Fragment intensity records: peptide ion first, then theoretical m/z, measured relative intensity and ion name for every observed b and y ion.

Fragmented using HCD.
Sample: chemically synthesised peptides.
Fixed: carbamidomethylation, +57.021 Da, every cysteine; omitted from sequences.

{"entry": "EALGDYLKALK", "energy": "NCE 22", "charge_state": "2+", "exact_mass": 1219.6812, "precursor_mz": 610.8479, "mz_array": [147.113,201.087,260.197,314.171,331.234,371.193,425.755,454.266,459.329,481.253,486.219,510.808,537.795,546.327,572.413,649.283,735.476,762.367,850.503,890.462,907.525,961.499,1020.609,1074.583], "intensity_array": [260,490,100,180,170,30,20,100,110,20,80,999,10,370,120,30,240,70,140,50,789,100,280,230], "ann": ["y(1)","b(2)","y(2)","b(3)","y(3)","b(4)","y(7)(2+)","y(8)(2+)","y(4)","b(9)(2+)","b(5)","y(9)(2+)","b(10)(2+)","y(10)(2+)","y(5)","b(6)","y(6)","b(7)","y(7)","b(8)","y(8)","b(9)","y(9)","b(10)"]}

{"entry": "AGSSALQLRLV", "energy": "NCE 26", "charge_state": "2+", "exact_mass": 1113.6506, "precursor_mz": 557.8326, "mz_array": [118.086,129.066,216.098,231.170,303.130,314.711,371.253,374.167,387.271,406.771,442.751,450.287,487.251,493.803,499.293,500.355,522.314,615.310,628.414,728.394,741.498,812.535,884.495,899.567,986.599,997.579,1043.621], "intensity_array": [50,90,130,170,90,10,50,200,320,20,170,40,130,50,90,519,30,80,919,50,999,549,220,270,100,60,50], "ann": ["y(1)","b(2)","b(3)","y(2)","b(4)","y(5)(2+)","y(6)(2+)","b(5)","y(3)","y(7)(2+)","b(9)(2+)","y(8)(2+)","b(6)","y(9)(2+)","b(10)(2+)","y(4)","y(10)(2+)","b(7)","y(5)","b(8)","y(6)","y(7)","b(9)","y(8)","y(9)","b(10)","y(10)"]}

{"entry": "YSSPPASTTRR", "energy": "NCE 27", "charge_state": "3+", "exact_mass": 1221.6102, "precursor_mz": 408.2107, "mz_array": [175.119,251.103,394.722,443.249,486.765,530.281,691.385,788.437], "intensity_array": [150,90,500,929,929,999,20,70], "ann": ["y(1)","b(2)","y(7)(2+)","y(8)(2+)","y(9)(2+)","y(10)(2+)","y(6)","y(7)"]}

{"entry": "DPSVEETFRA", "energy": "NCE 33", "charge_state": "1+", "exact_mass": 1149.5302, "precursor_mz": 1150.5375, "mz_array": [300.119,393.224,494.272,528.230,623.315,657.273,758.320,938.458,1035.510,1061.490], "intensity_array": [20,20,60,30,60,20,20,30,999,10], "ann": ["b(3)","y(3)","y(4)","b(5)","y(5)","b(6)","b(7)","y(8)","y(9)","b(9)"]}

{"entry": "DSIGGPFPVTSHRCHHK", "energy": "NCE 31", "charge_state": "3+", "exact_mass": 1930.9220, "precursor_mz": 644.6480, "mz_array": [147.113,203.066,284.172,373.172,531.754,581.288,598.291,629.815,703.349,737.362,751.875,756.357,780.386,808.897,865.439,874.421,961.453,1062.501,1161.569,1258.622], "intensity_array": [266,200,133,67,67,100,33,566,100,67,300,33,266,999,67,67,100,133,33,200], "ann": ["y(1)","b(2)","y(2)","b(4)","y(8)(2+)","y(9)(2+)","b(12)(2+)","y(10)(2+)","y(11)(2+)","y(5)","y(12)(2+)","b(14)(2+)","y(13)(2+)","y(14)(2+)","y(15)(2+)","y(6)","y(7)","y(8)","y(9)","y(10)"]}

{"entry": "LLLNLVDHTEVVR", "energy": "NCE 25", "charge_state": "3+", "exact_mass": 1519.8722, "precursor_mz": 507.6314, "mz_array": [175.119,227.175,340.259,370.706,428.220,454.302,477.754,534.296,591.317,603.346,647.859,704.401,740.405,855.432,954.500], "intensity_array": [10,190,10,10,20,10,80,90,260,20,999,200,20,60,40], "ann": ["y(1)","b(2)","b(3)","y(6)(2+)","y(7)(2+)","b(4)","y(8)(2+)","y(9)(2+)","y(10)(2+)","y(5)","y(11)(2+)","y(12)(2+)","y(6)","y(7)","y(8)"]}

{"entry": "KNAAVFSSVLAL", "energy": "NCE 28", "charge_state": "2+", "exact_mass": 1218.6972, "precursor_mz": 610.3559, "mz_array": [132.102,203.139,314.182,316.182,316.223,403.214,415.292,452.748,484.288,509.290,544.809,631.356,718.388,736.424,805.420,904.489,1017.573,1088.610], "intensity_array": [190,659,10,10,130,70,10,330,280,370,110,110,60,40,260,999,589,170], "ann": ["y(1)","y(2)","b(3)","b(6)(2+)","y(3)","b(8)(2+)","y(4)","b(9)(2+)","b(5)","b(10)(2+)","b(11)(2+)","b(6)","b(7)","y(7)","b(8)","b(9)","b(10)","b(11)"]}

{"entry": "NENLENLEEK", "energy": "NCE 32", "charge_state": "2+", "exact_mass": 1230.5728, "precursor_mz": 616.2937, "mz_array": [147.113,244.093,276.155,358.136,405.198,437.729,471.220,518.282,600.262,632.325,761.368,874.452,956.432,988.495,1117.537], "intensity_array": [230,999,290,350,260,20,160,210,30,529,799,529,20,959,40], "ann": ["y(1)","b(2)","y(2)","b(3)","y(3)","y(7)(2+)","b(4)","y(4)","b(5)","y(5)","y(6)","y(7)","b(8)","y(8)","y(9)"]}

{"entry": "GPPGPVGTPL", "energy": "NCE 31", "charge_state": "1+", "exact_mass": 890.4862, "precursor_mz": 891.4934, "mz_array": [155.081,229.155,252.134,309.156,330.202,406.208,505.277,562.298,583.345,640.366,663.346,737.419,760.399,834.472], "intensity_array": [373,156,229,241,36,120,939,518,289,48,999,445,24,325], "ann": ["b(2)","y(2)","b(3)","b(4)","y(3)","b(5)","b(6)","b(7)","y(6)","y(7)","b(8)","y(8)","b(9)","y(9)"]}

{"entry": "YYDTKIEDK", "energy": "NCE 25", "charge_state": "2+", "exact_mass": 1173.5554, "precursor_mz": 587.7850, "mz_array": [147.113,262.140,327.134,367.208,391.182,424.722,442.161,504.266,506.253,543.209,632.361,671.304,733.409,784.388,848.436,913.430,1011.499,1028.457], "intensity_array": [140,360,300,20,70,160,160,120,370,60,90,40,250,60,999,190,190,110], "ann": ["y(1)","y(2)","b(2)","y(6)(2+)","y(3)","y(7)(2+)","b(3)","y(4)","y(8)(2+)","b(4)","y(5)","b(5)","y(6)","b(6)","y(7)","b(7)","y(8)","b(8)"]}

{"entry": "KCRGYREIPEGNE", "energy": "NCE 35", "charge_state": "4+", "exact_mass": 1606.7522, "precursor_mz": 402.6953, "mz_array": [148.060,317.492,355.187,387.538,411.214,430.552,445.234,449.559,475.735,487.574,502.255,532.277,580.803,645.325,658.304,665.319,673.835], "intensity_array": [270,140,320,410,60,100,20,110,699,20,10,999,40,330,40,110,340], "ann": ["y(1)","b(7)(3+)","b(8)(3+)","b(9)(3+)","b(6)(2+)","b(10)(3+)","b(3)","b(11)(3+)","b(7)(2+)","b(12)(3+)","b(4)","b(8)(2+)","b(9)(2+)","b(10)(2+)","y(6)","b(5)","b(11)(2+)"]}

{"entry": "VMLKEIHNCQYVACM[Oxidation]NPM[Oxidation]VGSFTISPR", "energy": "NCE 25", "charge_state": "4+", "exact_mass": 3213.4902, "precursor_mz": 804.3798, "mz_array": [231.116,272.172,359.204,472.295,573.336,604.311,627.310,661.332,669.968,702.319,708.842,720.404,751.331,758.376,793.895,807.436,851.481,864.457,873.910,947.428,963.526,1004.449,1110.561,1207.614], "intensity_array": [40,80,160,80,160,999,40,40,120,40,160,120,120,200,240,160,40,759,120,120,320,599,80,120], "ann": ["b(2)","y(2)","y(3)","b(4)","y(5)","y(11)(2+)","b(10)(2+)","y(12)(2+)","b(16)(3+)","b(17)(3+)","b(11)(2+)","y(6)","b(18)(3+)","b(12)(2+)","b(13)(2+)","y(7)","b(7)","y(8)","b(14)(2+)","b(15)(2+)","y(9)","b(16)(2+)","y(10)","y(11)"]}

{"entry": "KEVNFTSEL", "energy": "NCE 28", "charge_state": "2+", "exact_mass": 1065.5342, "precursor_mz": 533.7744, "mz_array": [132.102,258.145,261.145,348.177,357.213,360.190,449.224,471.256,596.293,618.325,719.372,806.404,935.447], "intensity_array": [809,30,130,110,140,50,80,130,30,320,410,430,999], "ann": ["y(1)","b(2)","y(2)","y(3)","b(3)","b(6)(2+)","y(4)","b(4)","y(5)","b(5)","b(6)","b(7)","b(8)"]}

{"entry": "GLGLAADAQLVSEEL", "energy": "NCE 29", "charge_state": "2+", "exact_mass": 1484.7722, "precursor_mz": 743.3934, "mz_array": [132.102,171.113,228.134,261.145,341.218,390.187,412.255,477.219,483.293,576.288,598.320,669.357,689.372,797.415,910.499,1009.568,1096.600,1225.642,1354.685], "intensity_array": [646,235,372,842,313,196,196,646,274,274,431,392,118,646,999,960,157,196,215], "ann": ["y(1)","b(2)","b(3)","y(2)","b(4)","y(3)","b(5)","y(4)","b(6)","y(5)","b(7)","b(8)","y(6)","b(9)","b(10)","b(11)","b(12)","b(13)","b(14)"]}